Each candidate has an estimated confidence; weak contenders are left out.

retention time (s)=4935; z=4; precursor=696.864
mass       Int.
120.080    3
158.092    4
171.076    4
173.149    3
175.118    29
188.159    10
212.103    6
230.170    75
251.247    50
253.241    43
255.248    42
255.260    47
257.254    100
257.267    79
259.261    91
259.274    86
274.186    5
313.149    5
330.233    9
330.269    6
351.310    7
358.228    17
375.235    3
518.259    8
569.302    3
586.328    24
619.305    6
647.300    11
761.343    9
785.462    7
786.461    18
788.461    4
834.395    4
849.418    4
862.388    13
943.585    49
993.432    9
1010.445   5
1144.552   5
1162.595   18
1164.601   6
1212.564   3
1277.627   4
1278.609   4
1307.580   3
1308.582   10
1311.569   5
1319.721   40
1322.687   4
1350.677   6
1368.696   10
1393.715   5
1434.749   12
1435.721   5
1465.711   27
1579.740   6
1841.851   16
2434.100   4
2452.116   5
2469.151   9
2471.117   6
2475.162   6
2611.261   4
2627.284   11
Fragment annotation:
175.118: y1 +R
274.186: y2 +V
375.235: y3 +T
586.328: y5 +PN
943.585: y6 +K(tmt)
1319.721: y9 +NFD
1434.749: y10 +N(deam)
358.228: b1 +(tmt)-Q
518.259: b2 +C(cam)
647.300: b3 +E
761.343: b4 +N
862.388: b5 +T
993.432: b6 +M
1350.677: b7 +K(tmt)
1465.711: b8 +N(deam)
1841.851: b11 +NFD
158.092: y1-17
569.302: y5-17
330.233: a1
619.305: a3
834.395: a5
1322.687: a7
313.149: int. PNT
120.080: immonium F
230.170: tag ion
Best match: (tmt)-QC(cam)ENTMK(tmt)N(deam)NFDK(tmt)PNTVR [confident, 99%]
Chemical formula: C109[13C]12H197N30[15N]3O37S2 | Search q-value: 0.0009 | Precursor neutral mass: 2783.427 Da | Residues whose order the peaks leave open: N9-D11, P13-N14

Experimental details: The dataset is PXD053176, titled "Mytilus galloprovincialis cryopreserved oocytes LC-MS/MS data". Taxonomy: Mytilus galloprovincialis. Sample details: material: oocytes; multiplexed conditions: seawater control, DMSO 1.5 M, ethylene glycol 1.5 M, each cryoprotectant with flash freezing or monitored slow freezing; fraction: 5. The protease used was trypsin. Instrument = LTQ Orbitrap Elite.